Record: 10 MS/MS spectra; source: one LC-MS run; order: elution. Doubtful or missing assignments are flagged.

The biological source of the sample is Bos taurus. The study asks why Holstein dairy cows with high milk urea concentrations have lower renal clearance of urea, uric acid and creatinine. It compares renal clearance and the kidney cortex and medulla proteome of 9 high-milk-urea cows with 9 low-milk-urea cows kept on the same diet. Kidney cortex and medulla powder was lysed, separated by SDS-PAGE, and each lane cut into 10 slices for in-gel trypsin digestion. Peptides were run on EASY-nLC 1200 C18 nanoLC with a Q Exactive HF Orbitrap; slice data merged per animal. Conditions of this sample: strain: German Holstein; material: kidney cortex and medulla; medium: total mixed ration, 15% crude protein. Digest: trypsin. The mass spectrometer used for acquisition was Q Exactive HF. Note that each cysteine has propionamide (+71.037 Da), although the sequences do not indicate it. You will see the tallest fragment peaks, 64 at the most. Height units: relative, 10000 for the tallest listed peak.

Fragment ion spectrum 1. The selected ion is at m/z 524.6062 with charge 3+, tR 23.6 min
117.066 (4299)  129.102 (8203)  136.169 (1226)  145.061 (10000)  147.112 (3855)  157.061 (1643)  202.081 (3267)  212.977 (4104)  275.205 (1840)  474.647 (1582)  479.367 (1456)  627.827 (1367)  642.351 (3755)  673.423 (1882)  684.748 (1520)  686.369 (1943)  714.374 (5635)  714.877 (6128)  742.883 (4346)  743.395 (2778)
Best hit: SGGSGSSEHLDALVKK - 90%
Mass error: +1.1 ppm
Cleavages seen: 7 of 15
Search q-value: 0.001
Peptide ends: one end was not made by the enzyme
Fragment ions: 147.112 -> y1+ | 275.205 -> y2+ | 673.423 -> y6+ | 642.351 -> y12++ | 714.374 -> y14++ | 742.883 -> y15++ | 145.061 -> b2+ | 202.081 -> b3+ | 129.102 -> y1-H2O+ | 117.066 -> a2+ | 714.877 -> y14++ 13C

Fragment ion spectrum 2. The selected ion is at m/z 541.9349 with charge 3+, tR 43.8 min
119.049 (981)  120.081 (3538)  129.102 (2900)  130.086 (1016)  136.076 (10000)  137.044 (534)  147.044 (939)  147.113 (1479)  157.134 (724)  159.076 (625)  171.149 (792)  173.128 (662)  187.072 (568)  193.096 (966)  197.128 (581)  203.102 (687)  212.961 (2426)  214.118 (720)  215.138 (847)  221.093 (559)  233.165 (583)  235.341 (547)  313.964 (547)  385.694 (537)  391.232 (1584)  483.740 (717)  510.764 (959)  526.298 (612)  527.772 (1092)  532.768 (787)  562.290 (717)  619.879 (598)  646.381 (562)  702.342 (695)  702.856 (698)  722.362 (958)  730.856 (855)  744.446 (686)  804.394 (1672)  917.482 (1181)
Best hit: YGTTFHINQGNPFK - 99%
Mass error: -0.8 ppm
Cleavages seen: 8 of 13
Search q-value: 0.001
Peptide ends: one end was not made by the enzyme
Fragment ions: 147.113 -> y1+ | 391.232 -> y3+ | 562.290 -> y5+ | 804.394 -> y7+ | 917.482 -> y8+ | 527.772 -> y9++ | 730.856 -> y13++ | 221.093 -> b2+ | 129.102 -> y1-H2O+ | 130.086 -> y1-NH3+ | 722.362 -> y13-NH3++ | 193.096 -> a2+ | 159.076 -> int GT | 203.102 -> int TT | 120.081 -> F immonium | 136.076 -> Y immonium

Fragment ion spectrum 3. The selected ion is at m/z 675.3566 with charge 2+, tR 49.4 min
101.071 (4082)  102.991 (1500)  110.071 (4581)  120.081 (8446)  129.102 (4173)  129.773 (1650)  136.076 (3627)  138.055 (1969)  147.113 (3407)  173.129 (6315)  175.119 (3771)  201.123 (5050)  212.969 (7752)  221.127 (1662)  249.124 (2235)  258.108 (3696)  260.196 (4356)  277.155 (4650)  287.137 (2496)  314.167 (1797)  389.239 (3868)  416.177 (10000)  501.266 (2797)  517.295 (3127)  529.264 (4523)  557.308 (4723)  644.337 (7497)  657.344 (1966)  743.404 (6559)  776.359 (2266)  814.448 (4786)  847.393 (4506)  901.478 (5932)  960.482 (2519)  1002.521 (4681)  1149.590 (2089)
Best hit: SIFTSAVSPAAE(me)R - 80%
Fragment ions: 175.119 -> y1+ | 557.308 -> y5+ | 644.337 -> y6+ | 743.404 -> y7+ | 814.448 -> y8+ | 901.478 -> y9+ | 1002.521 -> y10+ | 1149.590 -> y11+ | 201.123 -> b2+ | 173.129 -> a2+ | 221.127 -> int FT-CO | 249.124 -> int FT | 120.081 -> F immonium

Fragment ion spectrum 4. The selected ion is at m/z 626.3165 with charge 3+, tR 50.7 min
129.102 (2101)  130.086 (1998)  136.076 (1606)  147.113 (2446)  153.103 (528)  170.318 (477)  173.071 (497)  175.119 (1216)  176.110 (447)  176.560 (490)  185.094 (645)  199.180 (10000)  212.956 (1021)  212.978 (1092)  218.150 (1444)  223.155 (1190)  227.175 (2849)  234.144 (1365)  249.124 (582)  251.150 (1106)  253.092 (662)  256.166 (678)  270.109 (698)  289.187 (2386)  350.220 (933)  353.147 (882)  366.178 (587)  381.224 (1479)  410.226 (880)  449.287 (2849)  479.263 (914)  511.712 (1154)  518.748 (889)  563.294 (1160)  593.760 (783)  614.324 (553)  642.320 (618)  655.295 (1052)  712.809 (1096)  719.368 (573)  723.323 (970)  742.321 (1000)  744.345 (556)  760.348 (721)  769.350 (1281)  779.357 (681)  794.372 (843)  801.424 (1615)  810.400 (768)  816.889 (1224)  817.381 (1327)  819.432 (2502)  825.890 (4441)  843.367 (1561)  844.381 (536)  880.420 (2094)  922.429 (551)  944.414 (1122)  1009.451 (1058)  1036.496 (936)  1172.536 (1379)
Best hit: LIILDHYSQASEW(diox)AAK - 85%
Mass error: -4.8 ppm
Cleavages seen: 10 of 15
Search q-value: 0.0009
Fragment ions: 147.113 -> y1+ | 218.150 -> y2+ | 289.187 -> y3+ | 794.372 -> y7+ | 922.429 -> y8+ | 1009.451 -> y9+ | 655.295 -> y11++ | 712.809 -> y12++ | 769.350 -> y13++ | 825.890 -> y14++ | 227.175 -> b2+ | 129.102 -> y1-H2O+ | 130.086 -> y1-NH3+ | 760.348 -> y13-H2O++ | 816.889 -> y14-H2O++ | 817.381 -> y14-NH3++ | 199.180 -> a2+ | 253.092 -> int DH | 366.178 -> int LDH | 479.263 -> int ILDH | 136.076 -> Y immonium

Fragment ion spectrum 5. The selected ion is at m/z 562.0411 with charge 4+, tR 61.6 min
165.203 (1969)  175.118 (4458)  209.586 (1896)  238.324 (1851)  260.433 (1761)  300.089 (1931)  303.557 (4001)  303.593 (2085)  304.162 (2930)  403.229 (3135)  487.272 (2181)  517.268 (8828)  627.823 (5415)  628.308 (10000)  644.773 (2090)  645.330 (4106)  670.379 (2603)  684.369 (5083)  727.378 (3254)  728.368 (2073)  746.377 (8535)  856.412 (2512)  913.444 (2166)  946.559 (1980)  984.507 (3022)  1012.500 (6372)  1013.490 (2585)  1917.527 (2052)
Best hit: NLRDEVEGVKNIMTQNVER via the M+1 peak - 99%
Cleavages seen: 13 of 18
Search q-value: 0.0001
Fragment ions: 175.118 -> y1+ | 304.162 -> y2+ | 403.229 -> y3+ | 517.268 -> y4+ | 645.330 -> y5+ | 746.377 -> y6+ | 628.308 -> b5+ | 727.378 -> b6+ | 856.412 -> b7+ | 913.444 -> b8+ | 1012.500 -> b9+ | 627.823 -> b11++ | 684.369 -> b12++ | 728.368 -> y6-H2O+ | 984.507 -> a9+ | 487.272 -> int KNIM

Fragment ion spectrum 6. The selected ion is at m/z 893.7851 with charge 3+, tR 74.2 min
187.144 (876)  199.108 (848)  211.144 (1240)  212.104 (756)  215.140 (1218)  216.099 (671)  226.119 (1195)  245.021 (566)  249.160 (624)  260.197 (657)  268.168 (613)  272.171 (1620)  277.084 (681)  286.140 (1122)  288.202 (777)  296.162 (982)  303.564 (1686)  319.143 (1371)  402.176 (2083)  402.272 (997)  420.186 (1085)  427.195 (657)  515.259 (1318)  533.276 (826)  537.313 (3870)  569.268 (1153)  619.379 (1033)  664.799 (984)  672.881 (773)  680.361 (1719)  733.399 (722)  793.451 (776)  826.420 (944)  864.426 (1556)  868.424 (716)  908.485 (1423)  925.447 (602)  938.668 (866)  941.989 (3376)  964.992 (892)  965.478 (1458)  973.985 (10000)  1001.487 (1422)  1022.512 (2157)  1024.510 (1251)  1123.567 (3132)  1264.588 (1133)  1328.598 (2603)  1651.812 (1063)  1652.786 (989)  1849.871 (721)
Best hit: AGW(kyn)TIVTPPTPIIPDDHPLWM(ox)SSK - 35%
Fragment ions: 864.426 -> y7+ | 1001.487 -> y8+ | 1328.598 -> y11+ | 664.799 -> y11++ | 1651.812 -> y14+ | 826.420 -> y14++ | 925.447 -> y16++ | 973.985 -> y17++ | 1024.510 -> y18++ | 319.143 -> b3+ | 420.186 -> b4+ | 533.276 -> b5+ | 733.399 -> b7+ | 908.485 -> b17++ | 1264.588 -> y11-CH4SO+ | 868.424 -> y15-NH3++ | 941.989 -> y17-CH4SO++ | 964.992 -> y17-H2O++ | 965.478 -> y17-NH3++ | 402.176 -> b4-H2O+ | 515.259 -> b5-H2O+ | 187.144 -> int TI-CO | 199.108 -> int TP | 211.144 -> int PI | 215.140 -> int TI | 296.162 -> int TPP | 619.379 -> int PPTPII

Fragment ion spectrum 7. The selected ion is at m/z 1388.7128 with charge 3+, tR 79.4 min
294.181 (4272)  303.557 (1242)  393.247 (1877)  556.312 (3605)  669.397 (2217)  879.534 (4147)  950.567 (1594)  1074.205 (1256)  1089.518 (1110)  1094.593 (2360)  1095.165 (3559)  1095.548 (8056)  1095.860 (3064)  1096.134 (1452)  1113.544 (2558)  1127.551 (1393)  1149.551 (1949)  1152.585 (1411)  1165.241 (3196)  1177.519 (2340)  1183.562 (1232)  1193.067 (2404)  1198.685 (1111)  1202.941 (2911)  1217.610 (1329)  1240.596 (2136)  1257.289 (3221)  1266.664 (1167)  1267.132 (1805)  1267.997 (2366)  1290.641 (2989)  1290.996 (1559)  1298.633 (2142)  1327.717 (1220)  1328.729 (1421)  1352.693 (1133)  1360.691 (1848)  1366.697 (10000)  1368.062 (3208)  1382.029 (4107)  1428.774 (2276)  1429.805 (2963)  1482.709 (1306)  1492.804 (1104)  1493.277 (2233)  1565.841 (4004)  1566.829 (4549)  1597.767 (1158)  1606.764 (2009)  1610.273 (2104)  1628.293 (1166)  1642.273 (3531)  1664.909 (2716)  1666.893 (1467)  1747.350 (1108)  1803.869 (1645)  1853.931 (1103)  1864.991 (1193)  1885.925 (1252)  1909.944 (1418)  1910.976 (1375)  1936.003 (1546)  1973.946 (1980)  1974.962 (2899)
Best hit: VM(ox)DRPGNYVEPTIVTGLDHDASIVHTETFAPILYVFK via the M+3 peak - 55% or VM(ox)DRPGN(deam)YVEPTIVTGLDHDASIVHTETFAPILYVFK via the M+2 peak - 20% or VMDRP(ox)GNYVEPTIVTGLDHDASIVHTETFAPILYVFK via the M+3 peak - 10%
Fragment ions (best match): 294.181 -> y2+ | 393.247 -> y3+ | 556.312 -> y4+ | 669.397 -> y5+ | 879.534 -> y7+ | 950.567 -> y8+ | 1198.685 -> y10+ | 1327.717 -> y11+ | 1428.774 -> y12+ | 1565.841 -> y13+ | 1664.909 -> y14+ | 1864.991 -> y16+ | 1094.593 -> y19++ | 1492.804 -> y27++ | 1177.519 -> b10+ | 1973.946 -> b18+ | 1113.544 -> b20++ | 1298.633 -> b24++ | 1183.562 -> b22-H2O++ | 1240.596 -> b23-NH3++ | 1597.767 -> b29-NH3++ | 1382.029 -> precursor-NH3+++ | 1328.729 -> y11+ 13C | 1974.962 -> b18+ 13C

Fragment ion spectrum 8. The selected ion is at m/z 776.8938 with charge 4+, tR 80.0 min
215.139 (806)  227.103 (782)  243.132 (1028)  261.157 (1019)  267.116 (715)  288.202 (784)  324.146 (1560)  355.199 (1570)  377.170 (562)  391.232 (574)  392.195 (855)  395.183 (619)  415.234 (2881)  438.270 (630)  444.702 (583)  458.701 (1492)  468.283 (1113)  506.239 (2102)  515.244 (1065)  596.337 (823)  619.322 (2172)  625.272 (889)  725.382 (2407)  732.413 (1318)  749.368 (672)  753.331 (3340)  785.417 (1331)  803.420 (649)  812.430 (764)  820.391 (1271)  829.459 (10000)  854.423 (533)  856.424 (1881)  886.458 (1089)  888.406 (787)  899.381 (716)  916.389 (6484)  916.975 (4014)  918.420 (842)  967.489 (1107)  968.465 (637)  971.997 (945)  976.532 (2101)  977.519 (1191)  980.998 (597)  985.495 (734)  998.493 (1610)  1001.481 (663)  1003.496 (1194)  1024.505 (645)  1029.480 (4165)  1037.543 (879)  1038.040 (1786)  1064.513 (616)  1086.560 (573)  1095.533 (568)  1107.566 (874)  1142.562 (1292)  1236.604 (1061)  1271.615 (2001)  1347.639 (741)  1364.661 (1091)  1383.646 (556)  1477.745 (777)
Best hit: WHATEQYIIEPEKIQEMFPLLNMNK via the M+2 peak - 99%
Cleavages seen: 20 of 24
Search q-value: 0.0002
Fragment ions: 261.157 -> y2+ | 392.195 -> y3+ | 506.239 -> y4+ | 619.322 -> y5+ | 732.413 -> y6+ | 829.459 -> y7+ | 415.234 -> y7++ | 976.532 -> y8+ | 1107.566 -> y9+ | 1236.604 -> y10+ | 1364.661 -> y11+ | 1477.745 -> y12+ | 803.420 -> y13++ | 980.998 -> y16++ | 1037.543 -> y17++ | 324.146 -> b2+ | 395.183 -> b3+ | 625.272 -> b5+ | 753.331 -> b6+ | 377.170 -> b6++ | 916.389 -> b7+ | 458.701 -> b7++ | 1029.480 -> b8+ | 515.244 -> b8++ | 1142.562 -> b9+ | 1271.615 -> b10+ | 998.493 -> b16++ | 812.430 -> y7-NH3+ | 1347.639 -> y11-NH3+ | 971.997 -> y16-H2O++ | 888.406 -> a7+ | 1001.481 -> a8+ | 215.139 -> int IE-CO | 227.103 -> int EP | 243.132 -> int IE | 355.199 -> int PEK | 438.270 -> int PLLN | 468.283 -> int PEKI | 596.337 -> int PEKIQ | 725.382 -> int PEKIQE | 1038.040 -> y17++ 13C

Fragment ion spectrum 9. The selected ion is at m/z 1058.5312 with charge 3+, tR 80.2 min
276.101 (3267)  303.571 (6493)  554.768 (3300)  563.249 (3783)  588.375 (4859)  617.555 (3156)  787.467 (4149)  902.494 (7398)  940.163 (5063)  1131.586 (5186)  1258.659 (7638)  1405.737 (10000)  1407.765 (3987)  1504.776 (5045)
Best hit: IVEEANKAFEFNM(ox)QVFNELDQAGSLLAK via the M+2 peak - 85%
Cleavages seen: 7 of 27
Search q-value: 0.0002
Fragment ions: 588.375 -> y6+ | 787.467 -> y8+ | 902.494 -> y9+ | 1258.659 -> y12+ | 1405.737 -> y13+ | 1504.776 -> y14+ | 1131.586 -> b10+ | 276.101 -> int M(ox)Q

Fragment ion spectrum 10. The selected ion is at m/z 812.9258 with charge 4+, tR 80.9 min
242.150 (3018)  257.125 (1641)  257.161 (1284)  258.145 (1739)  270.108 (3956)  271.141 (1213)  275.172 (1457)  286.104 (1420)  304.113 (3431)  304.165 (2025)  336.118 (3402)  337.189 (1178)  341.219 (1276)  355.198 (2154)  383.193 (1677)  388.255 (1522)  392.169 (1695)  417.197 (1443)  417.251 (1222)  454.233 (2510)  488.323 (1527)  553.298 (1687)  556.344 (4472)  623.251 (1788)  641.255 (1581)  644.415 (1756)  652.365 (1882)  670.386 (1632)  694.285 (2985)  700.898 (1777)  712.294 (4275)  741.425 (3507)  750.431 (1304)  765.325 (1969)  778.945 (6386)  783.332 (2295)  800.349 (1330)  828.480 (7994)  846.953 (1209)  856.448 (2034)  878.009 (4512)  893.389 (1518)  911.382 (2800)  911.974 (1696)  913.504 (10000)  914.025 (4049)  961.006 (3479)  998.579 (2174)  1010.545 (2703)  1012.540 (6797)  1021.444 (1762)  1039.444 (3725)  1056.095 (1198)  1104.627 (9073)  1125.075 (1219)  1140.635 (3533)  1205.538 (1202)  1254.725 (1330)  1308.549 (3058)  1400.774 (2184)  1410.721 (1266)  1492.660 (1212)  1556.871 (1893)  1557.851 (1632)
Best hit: YGDFGTAAQQPDGLAVVGVFLKVGDANPALQK via the M+2 peak - 99%
Cleavages seen: 22 of 31
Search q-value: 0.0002
Fragment ions: 275.172 -> y2+ | 388.255 -> y3+ | 556.344 -> y5+ | 670.386 -> y6+ | 741.425 -> y7+ | 856.448 -> y8+ | 1012.540 -> y10+ | 1140.635 -> y11+ | 1400.774 -> y13+ | 700.898 -> y13++ | 750.431 -> y14++ | 1556.871 -> y15+ | 778.945 -> y15++ | 828.480 -> y16++ | 878.009 -> y17++ | 998.579 -> y20++ | 1056.095 -> y21++ | 1104.627 -> y22++ | 336.118 -> b3+ | 641.255 -> b6+ | 712.294 -> b7+ | 783.332 -> b8+ | 911.382 -> b9+ | 1039.444 -> b10+ | 1308.549 -> b13+ | 1492.660 -> b15+ | 257.161 -> y2-H2O+ | 258.145 -> y2-NH3+ | 623.251 -> b6-H2O+ | 694.285 -> b7-H2O+ | 765.325 -> b8-H2O+ | 1021.444 -> b10-H2O+ | 242.150 -> int LQ | 257.125 -> int QQ | 270.108 -> int PDG | 271.141 -> int AAQ | 304.165 -> int GVF | 341.219 -> int GLAV | 383.193 -> int PDGL | 417.251 -> int GVFL | 488.323 -> int VFLK | 553.298 -> int PDGLAV